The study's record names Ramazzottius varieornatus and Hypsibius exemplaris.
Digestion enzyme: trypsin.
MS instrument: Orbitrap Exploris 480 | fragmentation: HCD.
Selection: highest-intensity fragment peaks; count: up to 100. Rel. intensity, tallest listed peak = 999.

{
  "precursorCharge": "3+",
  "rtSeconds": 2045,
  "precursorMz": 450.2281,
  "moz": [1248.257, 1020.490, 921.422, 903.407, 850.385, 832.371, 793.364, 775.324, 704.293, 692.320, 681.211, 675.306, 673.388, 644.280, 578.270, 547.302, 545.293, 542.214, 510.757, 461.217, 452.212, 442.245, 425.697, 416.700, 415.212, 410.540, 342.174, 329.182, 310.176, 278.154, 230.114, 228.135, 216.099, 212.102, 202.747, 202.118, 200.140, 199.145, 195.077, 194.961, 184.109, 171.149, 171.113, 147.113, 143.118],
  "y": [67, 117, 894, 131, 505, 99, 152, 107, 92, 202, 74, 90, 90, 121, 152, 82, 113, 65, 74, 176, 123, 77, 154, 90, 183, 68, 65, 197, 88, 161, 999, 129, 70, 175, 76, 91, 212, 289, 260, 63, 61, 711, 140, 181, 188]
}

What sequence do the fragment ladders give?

A neutral mass of 1347.662 Da follows from the precursor at m/z 450.2281 with charge 3+.

y series from the C-terminal end, starting value H2O + H+ (19.018):
y1 147.113: +128.095 = K
y2 278.154: +131.041 = M
y3 415.212: +137.058 = H
y4 578.270: +163.058 = Y
y5 692.320: +114.050 = N
y6 793.364: +101.044 = T
y7 850.385: +57.021 = G
y8 921.422: +71.037 = A
y9 1020.490: +99.068 = V
What remains between the final y ion and the whole peptide (MH+)? 328.18 = residues left unassigned

The b series goes from the N-terminus, and its starting value is a proton (1.007):
b2 230.114: +229.107 = a gap that may be Q + T (this step gives no order)
b3 329.182: +99.068 = V

Putting the steps together: [229.107]VVAGTNYHMK. This is not a full sequence.

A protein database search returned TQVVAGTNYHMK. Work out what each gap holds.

- TQ: calculated 229.106, observed 229.107
Its calculated mass is 1347.661 Da, and the precursor gives 1347.662.

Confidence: 99%
Peak labels: 143.118 (internal VA-CO); 147.113 (y1); 171.113 (internal VA); 171.149 (internal VV-CO); 199.145 (internal VV); 200.140 (internal QV-CO); 202.118 (a2); 212.102 (b2-H2O); 216.099 (internal TN); 228.135 (internal QV); 230.114 (b2); 278.154 (y2); 329.182 (b3); 415.212 (y3); 416.700 (y7-H2O++); 425.697 (y7++); 452.212 (y8-H2O++); 461.217 (y8++); 510.757 (y9++); 578.270 (y4); 692.320 (y5); 793.364 (y6); 832.371 (y7-H2O); 850.385 (y7); 903.407 (y8-H2O); 921.422 (y8); 1020.490 (y9)